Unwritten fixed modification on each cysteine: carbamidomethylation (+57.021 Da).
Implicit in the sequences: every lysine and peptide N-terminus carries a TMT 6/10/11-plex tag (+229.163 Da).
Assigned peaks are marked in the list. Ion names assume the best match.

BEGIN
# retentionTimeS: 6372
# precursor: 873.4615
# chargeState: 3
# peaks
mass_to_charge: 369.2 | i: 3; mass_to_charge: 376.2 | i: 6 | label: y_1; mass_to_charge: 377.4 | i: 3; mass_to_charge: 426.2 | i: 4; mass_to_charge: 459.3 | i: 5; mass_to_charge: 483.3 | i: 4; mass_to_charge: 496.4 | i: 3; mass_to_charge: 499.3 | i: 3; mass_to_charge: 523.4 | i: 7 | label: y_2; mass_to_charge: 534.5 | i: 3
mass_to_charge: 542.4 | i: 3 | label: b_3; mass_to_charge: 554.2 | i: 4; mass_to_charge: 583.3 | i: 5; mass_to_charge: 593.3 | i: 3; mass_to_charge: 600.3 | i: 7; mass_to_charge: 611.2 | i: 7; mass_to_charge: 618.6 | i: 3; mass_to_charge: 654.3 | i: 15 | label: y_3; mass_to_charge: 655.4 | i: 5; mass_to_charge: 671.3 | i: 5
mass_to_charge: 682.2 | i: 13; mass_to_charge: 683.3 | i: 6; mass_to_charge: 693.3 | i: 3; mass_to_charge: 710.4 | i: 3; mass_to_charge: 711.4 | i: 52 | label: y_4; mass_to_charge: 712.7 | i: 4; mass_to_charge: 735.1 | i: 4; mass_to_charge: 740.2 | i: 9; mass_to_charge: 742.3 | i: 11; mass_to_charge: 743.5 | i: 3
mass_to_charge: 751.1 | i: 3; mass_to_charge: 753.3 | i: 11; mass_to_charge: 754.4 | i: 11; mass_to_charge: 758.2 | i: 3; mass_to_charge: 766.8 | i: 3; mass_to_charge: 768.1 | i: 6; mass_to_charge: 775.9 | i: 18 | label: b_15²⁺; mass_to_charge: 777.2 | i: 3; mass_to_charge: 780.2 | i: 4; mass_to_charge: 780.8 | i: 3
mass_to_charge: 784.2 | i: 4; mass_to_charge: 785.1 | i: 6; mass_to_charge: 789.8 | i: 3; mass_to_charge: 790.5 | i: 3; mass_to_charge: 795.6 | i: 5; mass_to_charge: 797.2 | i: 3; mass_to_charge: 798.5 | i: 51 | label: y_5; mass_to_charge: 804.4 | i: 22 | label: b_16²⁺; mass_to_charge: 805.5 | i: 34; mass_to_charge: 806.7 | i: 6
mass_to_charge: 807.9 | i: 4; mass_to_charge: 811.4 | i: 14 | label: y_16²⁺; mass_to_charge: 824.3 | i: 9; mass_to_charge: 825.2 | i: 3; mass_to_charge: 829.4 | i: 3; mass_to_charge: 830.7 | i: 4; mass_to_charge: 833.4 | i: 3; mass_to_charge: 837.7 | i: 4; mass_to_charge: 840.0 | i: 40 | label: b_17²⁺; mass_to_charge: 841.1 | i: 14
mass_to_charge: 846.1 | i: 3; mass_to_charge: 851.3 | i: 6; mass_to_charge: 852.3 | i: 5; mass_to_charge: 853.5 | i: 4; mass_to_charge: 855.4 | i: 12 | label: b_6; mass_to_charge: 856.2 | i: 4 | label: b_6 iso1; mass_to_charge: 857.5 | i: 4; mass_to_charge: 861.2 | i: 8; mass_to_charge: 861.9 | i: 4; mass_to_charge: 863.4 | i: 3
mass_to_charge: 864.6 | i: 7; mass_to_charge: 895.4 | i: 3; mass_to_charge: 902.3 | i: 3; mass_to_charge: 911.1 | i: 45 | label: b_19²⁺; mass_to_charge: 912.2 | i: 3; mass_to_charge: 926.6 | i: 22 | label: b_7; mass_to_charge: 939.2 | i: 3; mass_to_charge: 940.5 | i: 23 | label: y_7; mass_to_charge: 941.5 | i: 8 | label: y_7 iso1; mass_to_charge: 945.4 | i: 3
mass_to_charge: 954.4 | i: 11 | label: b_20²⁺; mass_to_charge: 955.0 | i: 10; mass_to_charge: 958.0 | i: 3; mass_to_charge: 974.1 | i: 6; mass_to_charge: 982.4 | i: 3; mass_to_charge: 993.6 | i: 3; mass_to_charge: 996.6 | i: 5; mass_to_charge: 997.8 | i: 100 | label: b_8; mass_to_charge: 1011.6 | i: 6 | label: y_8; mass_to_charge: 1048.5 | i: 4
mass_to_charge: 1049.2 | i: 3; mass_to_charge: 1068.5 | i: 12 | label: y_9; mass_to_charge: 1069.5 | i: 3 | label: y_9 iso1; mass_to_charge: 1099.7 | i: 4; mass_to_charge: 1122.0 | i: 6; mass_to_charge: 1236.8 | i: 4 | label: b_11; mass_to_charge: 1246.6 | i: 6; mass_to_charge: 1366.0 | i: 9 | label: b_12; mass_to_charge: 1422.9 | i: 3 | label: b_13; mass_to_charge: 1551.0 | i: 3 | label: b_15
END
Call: QLALEAAAPAAEGGAGAAASGMM(+15.99)K (0.95)
PTMs: oxidation on M23; Molecular formula: C105[13C]8H190N28[15N]2O36S2; Precursor error: +0.7 ppm; Intensity explained: 56%; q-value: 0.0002; From protein: V-type proton ATPase subunit D 1 (PAPYR_7189, A0ABQ8UDL9)

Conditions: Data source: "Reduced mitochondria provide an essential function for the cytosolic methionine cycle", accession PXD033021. Sampled organism(s): Paratrimastix pyriformis. The digest was prepared with trypsin. Acquisition: CID on Orbitrap Fusion. Fragment tolerance: 0.5 m/z.